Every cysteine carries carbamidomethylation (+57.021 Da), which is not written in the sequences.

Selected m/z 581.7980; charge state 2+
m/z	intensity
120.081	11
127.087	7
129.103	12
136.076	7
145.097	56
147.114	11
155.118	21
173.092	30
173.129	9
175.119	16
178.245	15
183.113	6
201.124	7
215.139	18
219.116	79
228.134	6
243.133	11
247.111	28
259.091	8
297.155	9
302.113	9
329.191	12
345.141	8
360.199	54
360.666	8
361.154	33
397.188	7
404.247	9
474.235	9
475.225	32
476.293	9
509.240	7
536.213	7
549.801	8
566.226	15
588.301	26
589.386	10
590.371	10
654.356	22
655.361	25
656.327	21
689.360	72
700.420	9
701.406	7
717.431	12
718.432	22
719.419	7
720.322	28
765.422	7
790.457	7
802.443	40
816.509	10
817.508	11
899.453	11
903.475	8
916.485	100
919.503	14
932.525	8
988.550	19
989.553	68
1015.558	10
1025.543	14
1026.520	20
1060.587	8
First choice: M[+15.9949]VNLTIDGQR
Probability: 0.99
Modifications: oxidation on M1 | Molecular formula: C47H83N15O17S | Calculated monoisotopic mass: 1161.5812 Da | Backbone bonds with an ion: 7 of 9 | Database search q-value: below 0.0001 | Precursor neutral mass: 1161.581 Da | Residues whose order the peaks leave open: T5-I6, G8-Q9
Explained peaks:
120.081	11	unknown
127.087	7	unknown
129.103	12	unknown
136.076	7	unknown
145.097	56	unknown
147.114	11	unknown
155.118	21	unknown
173.092	30	unknown
173.129	9	unknown
175.119	16	y1+
178.245	15	unknown
183.113	6	b2-CH4SO+
201.124	7	unknown
215.139	18	int(LT)
219.116	79	a2+
228.134	6	int(NL)
243.133	11	unknown
247.111	28	b2+
259.091	8	unknown
297.155	9	b3-CH4SO+
302.113	9	unknown
329.191	12	unknown
345.141	8	unknown
360.199	54	y3+
360.666	8	unknown
361.154	33	b3+
397.188	7	unknown
404.247	9	unknown
474.235	9	b4+
475.225	32	y4+
476.293	9	unknown
509.240	7	unknown
536.213	7	unknown
549.801	8	parent-CH4SO++
566.226	15	unknown
588.301	26	unknown
589.386	10	unknown
590.371	10	unknown
654.356	22	unknown
655.361	25	unknown
656.327	21	unknown
689.360	72	y6+
700.420	9	unknown
701.406	7	unknown
717.431	12	unknown
718.432	22	unknown
719.419	7	unknown
720.322	28	unknown
765.422	7	unknown
790.457	7	unknown
802.443	40	y7+
816.509	10	unknown
817.508	11	unknown
899.453	11	y8-NH3+
903.475	8	unknown
916.485	100	y8+
919.503	14	unknown
932.525	8	unknown
988.550	19	unknown
989.553	68	unknown
1015.558	10	y9+
1025.543	14	unknown
1026.520	20	unknown
1060.587	8	unknown

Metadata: The biological source of the sample is Moorella thermoacetica ATCC 39073. Conditions of this sample: strain: ATCC 39073. The sample was digested using trypsin. Run on Orbitrap Fusion Lumos, fragmented with HCD.